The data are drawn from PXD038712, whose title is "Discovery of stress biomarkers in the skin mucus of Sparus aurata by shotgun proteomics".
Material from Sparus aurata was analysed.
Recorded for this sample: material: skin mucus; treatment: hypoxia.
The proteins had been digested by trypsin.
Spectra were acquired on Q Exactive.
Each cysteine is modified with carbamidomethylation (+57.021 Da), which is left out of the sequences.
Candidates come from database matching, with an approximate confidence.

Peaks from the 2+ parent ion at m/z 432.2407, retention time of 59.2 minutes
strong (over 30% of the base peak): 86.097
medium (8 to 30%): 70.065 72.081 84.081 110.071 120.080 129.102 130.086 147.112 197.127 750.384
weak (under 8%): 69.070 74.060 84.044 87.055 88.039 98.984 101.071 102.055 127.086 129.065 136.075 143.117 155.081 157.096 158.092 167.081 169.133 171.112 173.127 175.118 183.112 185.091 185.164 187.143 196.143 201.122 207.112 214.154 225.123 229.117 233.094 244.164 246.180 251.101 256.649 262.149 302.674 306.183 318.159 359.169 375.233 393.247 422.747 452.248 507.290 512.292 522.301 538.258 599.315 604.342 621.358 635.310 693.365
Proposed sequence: IGGNFLSR [very strong, 99%]
Formula: C38H62N12O11; Error: +0.9 ppm; Explained intensity: 36%; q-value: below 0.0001; From protein: Aspartate aminotransferase (GOT2, A0A671UCE4); Taxon: Sparus aurata
Annotated peaks: y1+ = 175.118 | y2+ = 262.149 | y3+ = 375.233 | y4+ = 522.301 | y6+ = 693.365 | y7+ = 750.384 | b2+ = 171.112 | y1-NH3+ = 158.092 | a2+ = 143.117 | immonium L/I = 86.097 | immonium N = 87.055 | immonium F = 120.080